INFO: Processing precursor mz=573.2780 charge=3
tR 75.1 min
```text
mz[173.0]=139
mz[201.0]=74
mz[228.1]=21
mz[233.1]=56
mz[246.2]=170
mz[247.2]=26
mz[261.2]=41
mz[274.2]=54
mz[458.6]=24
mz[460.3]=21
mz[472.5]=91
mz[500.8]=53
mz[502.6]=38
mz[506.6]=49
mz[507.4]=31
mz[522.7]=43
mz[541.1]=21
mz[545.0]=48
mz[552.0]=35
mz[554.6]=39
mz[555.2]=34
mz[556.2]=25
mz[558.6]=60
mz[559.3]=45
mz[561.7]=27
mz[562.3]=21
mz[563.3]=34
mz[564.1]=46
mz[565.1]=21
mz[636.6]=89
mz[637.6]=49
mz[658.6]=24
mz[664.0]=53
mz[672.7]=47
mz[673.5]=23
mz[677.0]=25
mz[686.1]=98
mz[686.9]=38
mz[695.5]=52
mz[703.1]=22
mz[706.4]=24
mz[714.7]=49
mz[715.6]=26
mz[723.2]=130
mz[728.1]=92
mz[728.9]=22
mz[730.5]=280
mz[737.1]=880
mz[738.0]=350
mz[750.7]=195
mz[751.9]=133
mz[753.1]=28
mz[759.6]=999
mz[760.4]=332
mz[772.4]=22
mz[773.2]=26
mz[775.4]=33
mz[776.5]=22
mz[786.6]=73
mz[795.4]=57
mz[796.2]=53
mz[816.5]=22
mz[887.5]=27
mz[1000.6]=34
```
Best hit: SLFVTPMETWLEVK and a calcium ion in place of two protons (+37.947 Da), position not fixed by the fragments 40%
Measured neutral mass: 1716.812 Da
Annotation: a2 at 173.0, b2 at 201.0, y2 at 246.2, b8(2+) at 472.5, y10(2+) at 636.6, y11(2+) at 686.1, b12-H2O(2+) at 728.1, b12(2+) at 737.1, y12-H2O(2+) or y12-NH3(2+) at 750.7, y12(2+) at 759.6, y6 at 775.4

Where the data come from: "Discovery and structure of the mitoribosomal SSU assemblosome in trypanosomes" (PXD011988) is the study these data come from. Sample source (organism): Trypanosoma brucei brucei TREU927. Experimental condition: strain: TREU927; material: affinity-purified mitoribosomal small subunit assembly intermediate. Protease used: trypsin. The instrument used was LTQ Orbitrap Elite. Fragment masses are of low resolution, good to about 0.5 m/z.